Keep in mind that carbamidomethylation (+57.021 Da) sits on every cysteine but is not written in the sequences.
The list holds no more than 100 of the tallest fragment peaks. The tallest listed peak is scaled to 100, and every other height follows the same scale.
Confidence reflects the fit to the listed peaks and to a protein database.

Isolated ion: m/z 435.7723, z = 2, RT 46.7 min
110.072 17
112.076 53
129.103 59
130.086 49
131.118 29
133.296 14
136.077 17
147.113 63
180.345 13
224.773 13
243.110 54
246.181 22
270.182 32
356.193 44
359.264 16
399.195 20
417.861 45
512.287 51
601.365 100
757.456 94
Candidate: LK[+27.9949]NQIVK (70%); or [+27.9949]-LKNQIVK (20%)
The doubt is over which residue is modified.
Assignments for the first candidate:
y1-H2O: 129.103
y1-NH3: 130.086
y1: 147.113
int NQ: 243.110
y2: 246.181
b2: 270.182
int NQI: 356.193
y3: 359.264
b4: 512.287
y5: 601.365
y6: 757.456

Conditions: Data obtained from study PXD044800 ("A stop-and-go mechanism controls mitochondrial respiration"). Source species: Saccharomyces cerevisiae. Sample conditions: material: mitochondria. Proteins were cut into peptides with trypsin. The mass spectrometer used for acquisition was Orbitrap Exploris 480.